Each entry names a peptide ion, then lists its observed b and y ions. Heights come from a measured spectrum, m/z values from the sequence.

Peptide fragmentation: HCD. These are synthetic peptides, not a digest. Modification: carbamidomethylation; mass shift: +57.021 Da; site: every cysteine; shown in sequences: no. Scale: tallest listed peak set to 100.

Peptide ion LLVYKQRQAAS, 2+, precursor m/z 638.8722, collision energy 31
177.087 2 y2
227.175 100 b2
326.244 30 b3
394.722 9 y7++
476.254 34 y8++
489.307 2 b4
515.314 7 b8++
525.788 55 y9++
532.284 13 y5
550.832 16 b9++
582.330 30 y10++
586.351 16 b10++
660.342 43 y6
745.461 4 b6
788.437 46 y7
901.562 3 b7
951.501 74 y8
1050.569 46 y9

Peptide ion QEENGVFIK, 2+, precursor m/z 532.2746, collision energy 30
147.113 100 y1
258.108 17 b2
260.197 57 y2
387.151 4 b3
407.265 96 y3
506.334 13 y4
558.215 1 b5
563.355 59 y5
677.398 54 y6
806.441 67 y7
935.483 18 y8

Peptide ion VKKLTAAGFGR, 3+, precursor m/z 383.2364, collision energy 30
175.119 7 y1
190.108 4 y3++
218.619 2 y4++
228.171 3 b2
232.140 21 y2
254.137 3 y5++
321.221 2 b6++
379.209 21 y3
436.230 100 y4
460.769 10 y9++
469.350 2 b4
507.267 58 y5
524.817 19 y10++
578.305 21 y6
641.434 3 b6
679.352 19 y7
792.436 19 y8
920.531 3 y9

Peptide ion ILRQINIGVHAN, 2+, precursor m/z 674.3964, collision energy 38
133.061 7 y1
204.098 7 y2
227.175 3 b2
341.157 39 y3
369.735 9 b6++
383.277 10 b3
426.277 2 b7++
440.225 2 y4
454.787 5 b8++
497.247 4 y5
511.335 4 b4
572.851 20 b10++
608.370 6 b11++
610.331 2 y6
624.419 5 b5
724.374 2 y7
738.462 22 b6
851.546 7 b7
908.568 55 b8
1007.636 100 b9
1144.695 2 b10

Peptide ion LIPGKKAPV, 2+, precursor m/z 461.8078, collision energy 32
215.139 9 y2
227.175 7 b2
286.176 2 y3
300.197 1 y6++
348.724 100 y7++
405.266 1 y8++
414.271 3 y4
542.366 2 y5
599.388 8 y6
696.440 29 y7

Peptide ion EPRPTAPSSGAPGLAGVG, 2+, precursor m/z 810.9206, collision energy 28
175.108 7 y2
232.129 3 y3
303.166 9 y4
383.204 6 b3
416.250 2 y5
490.743 4 b10++
526.262 12 b11++
570.325 77 y7
574.788 4 b12++
581.304 4 b5
603.299 21 b13++
641.362 3 y8
652.341 16 b6
659.841 31 b14++
695.360 26 b15++
723.870 37 b16++
749.394 1 b7
773.405 18 b17++
836.426 4 b8
923.458 8 b9
969.500 5 y12
980.480 6 b10
1051.517 100 b11
1205.591 8 b13
1238.638 1 y15
1318.675 11 b14
1389.712 4 b15
1446.734 6 b16

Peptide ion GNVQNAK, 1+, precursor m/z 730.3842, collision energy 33
147.113 17 y1
172.072 75 b2
218.150 20 y2
271.140 68 b3
332.193 100 y3
399.199 16 b4
460.251 43 y4
513.242 11 b5
559.320 24 y5
584.279 28 b6
673.363 2 y6

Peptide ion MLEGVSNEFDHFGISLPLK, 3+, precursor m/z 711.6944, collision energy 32
147.113 36 y1
245.132 57 b2
260.197 15 y2
357.250 100 y3
374.174 10 b3
431.196 5 b4
470.334 9 y4
506.303 5 y9++
530.264 4 b5
557.366 14 y5
637.351 6 y11++
670.450 4 y6
727.471 18 y7
802.409 26 y14++
832.375 5 b15++
874.540 19 y8
880.454 19 y16++
944.976 14 y17++
1011.599 12 y9
1126.625 16 y10
1273.694 12 y11

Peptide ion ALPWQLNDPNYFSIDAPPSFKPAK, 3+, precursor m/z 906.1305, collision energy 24
185.128 14 b2
282.181 10 b3
315.203 24 y3
436.255 57 y8++
471.774 19 y9++
529.287 5 y10++
585.830 5 y11++
596.319 10 b5
629.346 10 y12++
702.880 10 y13++
709.403 10 b6
774.451 19 y7
871.504 100 y8
889.959 43 y16++
942.541 24 y9
947.473 14 y17++
1004.494 33 y18++
1057.568 33 y10
1061.036 43 y19++
1125.066 29 y20++
1170.652 5 y11
1218.105 10 y21++
1257.684 14 y12
1266.632 24 y22++
1404.752 5 y13